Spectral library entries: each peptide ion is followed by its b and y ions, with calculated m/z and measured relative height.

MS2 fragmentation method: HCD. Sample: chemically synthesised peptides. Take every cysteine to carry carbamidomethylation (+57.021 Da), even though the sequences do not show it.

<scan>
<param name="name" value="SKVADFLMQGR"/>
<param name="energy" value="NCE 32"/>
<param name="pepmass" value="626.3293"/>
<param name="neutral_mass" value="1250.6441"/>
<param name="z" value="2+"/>
<mz>175.119 216.134 232.140 315.203 360.199 386.240 491.239 501.267 582.813 604.324 648.335 751.392 866.419 937.456 1036.524</mz>
<i>558 5351 532 3012 667 981 1487 463 657 1742 208 4653 4001 9999 8568</i>
<assignment>"y1" "b2" "y2" "b3" "y3" "b4" "y4" "b5" "y10²⁺" "y5" "b6" "y6" "y7" "y8" "y9"</assignment>
</scan>

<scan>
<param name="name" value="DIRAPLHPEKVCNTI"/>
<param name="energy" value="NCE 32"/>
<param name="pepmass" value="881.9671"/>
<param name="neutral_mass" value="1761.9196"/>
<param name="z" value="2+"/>
<mz>385.219 456.257 579.325 628.859 666.393 708.874 734.387 765.896 803.452 816.420 824.454 960.482 1029.548 1097.541</mz>
<i>1233 762 1655 1886 1900 1156 1033 2125 9999 1924 5483 3991 961 851</i>
<assignment>"b3" "b4" "b10²⁺" "b11²⁺" "b6" "b12²⁺" "y6" "b13²⁺" "b7" "b14²⁺" "y14²⁺" "y8" "b9" "y9"</assignment>
</scan>

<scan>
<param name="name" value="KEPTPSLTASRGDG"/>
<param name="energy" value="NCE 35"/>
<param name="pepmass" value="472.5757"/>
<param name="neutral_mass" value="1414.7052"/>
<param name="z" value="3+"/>
<mz>191.066 228.626 258.145 277.153 281.633 320.669 332.156 355.198 377.211 388.698 404.189 427.735 456.245 480.741 491.221 562.258 640.330 663.306 753.414 776.390 854.462 863.422 960.474</mz>
<i>585 52 926 140 375 303 652 212 74 77 461 341 3188 172 5942 7778 3300 9999 1119 1036 155 557 94</i>
<assignment>"y2" "b4²⁺" "b2" "b5²⁺" "y6²⁺" "b6²⁺" "y7²⁺" "b3" "b7²⁺" "y8²⁺" "y4" "b8²⁺" "b4" "y10²⁺" "y5" "y6" "b6" "y7" "b7" "y8" "b8" "y9" "y10"</assignment>
</scan>

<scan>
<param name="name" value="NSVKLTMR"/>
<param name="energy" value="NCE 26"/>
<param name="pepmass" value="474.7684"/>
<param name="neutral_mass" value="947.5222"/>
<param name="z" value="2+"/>
<mz>175.119 202.082 301.151 306.159 324.697 374.231 407.207 417.747 520.291 542.330 648.386 747.455</mz>
<i>2159 3051 2220 389 1434 2033 2856 4699 7236 536 9999 3232</i>
<assignment>"y1" "b2" "b3" "y2" "y5²⁺" "y6²⁺" "y3" "y7²⁺" "y4" "b5" "y5" "y6"</assignment>
</scan>

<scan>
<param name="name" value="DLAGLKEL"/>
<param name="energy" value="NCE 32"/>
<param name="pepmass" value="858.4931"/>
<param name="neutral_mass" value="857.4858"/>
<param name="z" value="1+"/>
<mz>229.118 261.145 300.155 357.177 389.239 470.261 502.324 559.345 598.356 630.382 727.398 743.466</mz>
<i>1932 145 2193 9999 5429 2863 574 1083 381 1042 4172 592</i>
<assignment>"b2" "y2" "b3" "b4" "y3" "b5" "y4" "y5" "b6" "y6" "b7" "y7"</assignment>
</scan>

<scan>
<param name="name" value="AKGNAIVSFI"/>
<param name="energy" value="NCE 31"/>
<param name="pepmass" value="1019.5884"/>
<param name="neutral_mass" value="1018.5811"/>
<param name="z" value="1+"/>
<mz>200.139 257.161 279.170 366.202 371.204 442.241 465.271 555.325 578.355 654.393 741.425 820.456 888.494 948.551</mz>
<i>1727 292 664 328 2893 5131 406 9999 182 9242 3530 190 3078 358</i>
<assignment>"b2" "b3" "y2" "y3" "b4" "b5" "y4" "b6" "y5" "b7" "b8" "y8" "b9" "y9"</assignment>
</scan>